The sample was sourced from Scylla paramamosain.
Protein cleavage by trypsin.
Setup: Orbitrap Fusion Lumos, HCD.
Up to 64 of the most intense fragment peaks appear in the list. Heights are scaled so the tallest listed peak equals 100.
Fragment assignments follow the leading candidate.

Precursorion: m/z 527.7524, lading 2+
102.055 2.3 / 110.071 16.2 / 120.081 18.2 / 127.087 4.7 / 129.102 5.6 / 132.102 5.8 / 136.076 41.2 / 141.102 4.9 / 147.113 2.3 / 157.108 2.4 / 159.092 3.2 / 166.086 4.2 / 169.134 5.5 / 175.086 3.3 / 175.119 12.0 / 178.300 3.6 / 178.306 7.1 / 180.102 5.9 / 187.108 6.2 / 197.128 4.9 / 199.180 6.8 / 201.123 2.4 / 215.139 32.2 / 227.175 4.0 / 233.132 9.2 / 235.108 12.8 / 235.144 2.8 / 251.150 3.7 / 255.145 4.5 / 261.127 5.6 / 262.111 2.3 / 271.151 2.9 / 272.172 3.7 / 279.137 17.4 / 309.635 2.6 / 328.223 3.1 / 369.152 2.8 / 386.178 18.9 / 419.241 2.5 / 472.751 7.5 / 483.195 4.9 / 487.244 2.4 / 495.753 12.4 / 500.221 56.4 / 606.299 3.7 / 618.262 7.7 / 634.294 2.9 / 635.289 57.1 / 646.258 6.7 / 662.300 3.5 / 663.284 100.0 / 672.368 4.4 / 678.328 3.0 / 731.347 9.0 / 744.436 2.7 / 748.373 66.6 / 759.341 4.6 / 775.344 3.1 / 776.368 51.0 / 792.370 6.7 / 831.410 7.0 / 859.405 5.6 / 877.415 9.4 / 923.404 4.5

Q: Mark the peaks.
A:
y(1) 132.102
y(2) 279.137
b(2) 271.151
b(3) 386.178
b(4) 500.221
b(5) 663.284
b(6) 776.368
b(7) 923.404
y(2)-CH4SO 215.139
y(2)-H2O 261.127
y(3)-CH4SO 328.223
b(3)-NH3 369.152
b(4)-NH3 483.195
b(5)-NH3 646.258
b(6)-NH3 759.341
b(7)-CH4SO 859.405
a(5) 635.289
a(6) 748.373
prec-CH4SO++ 495.753
imm(Y) 136.076

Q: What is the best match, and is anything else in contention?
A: RNDNYLM[Oxidation]L [near certain, 99%]

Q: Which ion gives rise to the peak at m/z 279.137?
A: The peak at m/z 279.137 comes from y(2), that is, the last 2 residues (ML), charge 1+.

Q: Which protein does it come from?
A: Discoidal lipoprotein and beta-glucan binding protein (A0A7T1ND56), residues 3046 to 3053; number of other genes with the same peptide: 1.

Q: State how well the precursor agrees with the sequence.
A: That is an error of -1.0 ppm, since the calculated m/z is 527.7529.